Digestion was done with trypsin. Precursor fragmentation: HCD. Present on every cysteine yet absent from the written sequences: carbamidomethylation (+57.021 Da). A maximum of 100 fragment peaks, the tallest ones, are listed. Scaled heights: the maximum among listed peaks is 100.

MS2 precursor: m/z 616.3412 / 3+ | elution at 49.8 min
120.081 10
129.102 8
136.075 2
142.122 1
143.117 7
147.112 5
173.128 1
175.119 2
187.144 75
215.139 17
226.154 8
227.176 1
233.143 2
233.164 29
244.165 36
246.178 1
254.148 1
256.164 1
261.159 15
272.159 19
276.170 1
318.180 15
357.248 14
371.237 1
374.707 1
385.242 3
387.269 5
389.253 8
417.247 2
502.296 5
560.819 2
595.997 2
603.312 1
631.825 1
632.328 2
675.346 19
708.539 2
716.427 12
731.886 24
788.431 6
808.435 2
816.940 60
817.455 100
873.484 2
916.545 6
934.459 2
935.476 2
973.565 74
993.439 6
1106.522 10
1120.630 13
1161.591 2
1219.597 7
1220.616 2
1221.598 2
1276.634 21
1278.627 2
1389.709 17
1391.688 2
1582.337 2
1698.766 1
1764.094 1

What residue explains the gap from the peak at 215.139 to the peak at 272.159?
With a residue mass of 57.021, glycine (G) matches the gap of 57.020.

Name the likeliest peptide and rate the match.
TLGLISTARPSFMDLPK
Match probability: 0.99
Lower-ranked matches: none

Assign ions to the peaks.
120.081 [immonium F], 129.102 [y1-H2O], 147.112 [y1], 187.144 [a2], 215.139 [b2], 226.154 [y2-H2O], 227.176 [internal LI], 244.165 [y2], 254.148 [b3-H2O], 272.159 [b3], 357.248 [y3], 385.242 [b4], 603.312 [y5], 631.825 [y11++], 675.346 [y12++], 731.886 [y13++], 788.431 [y14++], 808.435 [y15-NH3++], 816.940 [y15++], 873.484 [y16++], 934.459 [y8], 1161.591 [y10]

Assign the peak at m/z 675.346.
The peak at m/z 675.346 is the ion y12++, which here means the last 12 residues (STARPSFMDLPK), charge 2+.

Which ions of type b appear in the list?
b2, b3 and b4.